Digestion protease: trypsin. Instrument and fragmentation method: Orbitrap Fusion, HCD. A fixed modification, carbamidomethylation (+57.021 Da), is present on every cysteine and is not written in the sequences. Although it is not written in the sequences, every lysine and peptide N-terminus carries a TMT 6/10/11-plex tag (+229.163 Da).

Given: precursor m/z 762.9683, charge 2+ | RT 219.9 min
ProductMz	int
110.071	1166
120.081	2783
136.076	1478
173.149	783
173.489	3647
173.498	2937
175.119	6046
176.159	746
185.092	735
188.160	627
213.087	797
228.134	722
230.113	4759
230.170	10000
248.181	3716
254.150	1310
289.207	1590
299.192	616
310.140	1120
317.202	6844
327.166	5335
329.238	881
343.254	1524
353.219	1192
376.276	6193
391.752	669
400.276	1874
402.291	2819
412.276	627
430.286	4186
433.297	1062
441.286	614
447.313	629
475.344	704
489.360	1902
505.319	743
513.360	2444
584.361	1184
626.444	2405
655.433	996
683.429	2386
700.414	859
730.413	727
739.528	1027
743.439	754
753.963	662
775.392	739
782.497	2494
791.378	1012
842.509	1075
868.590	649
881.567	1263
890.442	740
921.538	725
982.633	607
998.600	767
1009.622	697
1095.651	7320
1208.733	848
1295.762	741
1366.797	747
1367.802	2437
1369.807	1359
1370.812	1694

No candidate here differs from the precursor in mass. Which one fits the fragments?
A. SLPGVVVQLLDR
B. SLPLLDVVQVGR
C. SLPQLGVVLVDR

A.

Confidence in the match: almost certain
Peak identities: 175.119 is y1 | 230.170 is whole tag | 254.150 is int PGV | 289.207 is a1 | 317.202 is b1 | 353.219 is int PGVV | 402.291 is a2 | 412.276 is b2-H2O | 430.286 is b2 | 584.361 is b4 | 655.433 is a5 | 683.429 is b5 | 743.439 is y6 | 753.963 is p-H2O^2+ | 782.497 is b6 | 842.509 is y7 | 881.567 is b7 | 998.600 is y9 | 1009.622 is b8 | 1095.651 is y10 | 1208.733 is y11
Another precursor seems to contribute: VALILQNVDPPN/2 at m/z 761.45, with 230.113 is y2 | 327.166 is y3 | 400.276 is b2 | 513.360 is b3 | 626.444 is b4 | 739.528 is b5